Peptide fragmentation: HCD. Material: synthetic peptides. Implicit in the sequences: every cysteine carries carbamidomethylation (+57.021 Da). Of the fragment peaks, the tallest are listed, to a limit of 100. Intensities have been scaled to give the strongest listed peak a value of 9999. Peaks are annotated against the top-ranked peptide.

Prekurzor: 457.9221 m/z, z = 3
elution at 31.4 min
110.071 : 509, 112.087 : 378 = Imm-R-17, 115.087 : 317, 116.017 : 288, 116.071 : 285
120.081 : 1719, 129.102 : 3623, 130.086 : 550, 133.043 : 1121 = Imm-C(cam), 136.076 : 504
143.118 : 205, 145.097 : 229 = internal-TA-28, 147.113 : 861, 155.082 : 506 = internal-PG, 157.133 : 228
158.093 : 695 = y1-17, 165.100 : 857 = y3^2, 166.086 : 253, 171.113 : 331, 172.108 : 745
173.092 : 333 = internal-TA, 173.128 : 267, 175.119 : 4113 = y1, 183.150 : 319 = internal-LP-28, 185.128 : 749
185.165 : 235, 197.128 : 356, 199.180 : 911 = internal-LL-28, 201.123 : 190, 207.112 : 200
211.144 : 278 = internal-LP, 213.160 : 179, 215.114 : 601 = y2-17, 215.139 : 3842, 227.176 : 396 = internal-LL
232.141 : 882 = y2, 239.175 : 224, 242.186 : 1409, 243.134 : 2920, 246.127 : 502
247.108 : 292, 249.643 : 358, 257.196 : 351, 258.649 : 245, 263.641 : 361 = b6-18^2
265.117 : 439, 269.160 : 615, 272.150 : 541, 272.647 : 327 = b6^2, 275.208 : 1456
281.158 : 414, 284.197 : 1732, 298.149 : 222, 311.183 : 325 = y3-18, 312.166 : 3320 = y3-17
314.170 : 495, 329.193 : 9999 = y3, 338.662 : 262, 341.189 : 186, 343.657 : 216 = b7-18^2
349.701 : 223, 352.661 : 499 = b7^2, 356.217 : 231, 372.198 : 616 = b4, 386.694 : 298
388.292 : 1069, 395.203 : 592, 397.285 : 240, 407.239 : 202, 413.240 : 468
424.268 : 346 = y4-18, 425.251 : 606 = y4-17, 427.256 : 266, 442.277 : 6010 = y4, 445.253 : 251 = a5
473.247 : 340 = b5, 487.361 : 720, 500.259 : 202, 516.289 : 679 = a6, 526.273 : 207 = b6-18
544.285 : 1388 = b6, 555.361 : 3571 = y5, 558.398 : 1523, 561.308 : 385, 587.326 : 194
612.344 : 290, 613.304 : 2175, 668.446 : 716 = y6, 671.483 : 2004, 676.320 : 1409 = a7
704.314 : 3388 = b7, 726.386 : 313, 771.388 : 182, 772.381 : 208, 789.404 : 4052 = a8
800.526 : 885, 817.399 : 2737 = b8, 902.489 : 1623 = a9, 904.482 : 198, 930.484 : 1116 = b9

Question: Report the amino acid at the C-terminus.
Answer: Residue: arginine (R).

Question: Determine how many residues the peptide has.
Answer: It has 13 residues.

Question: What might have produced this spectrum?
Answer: GGTRTACLLLPGR (prob. 0.99)

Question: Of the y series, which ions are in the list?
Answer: y1, y2, y3, y4, y5 and y6.

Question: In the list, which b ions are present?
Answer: b4, b5, b6, b7, b8 and b9.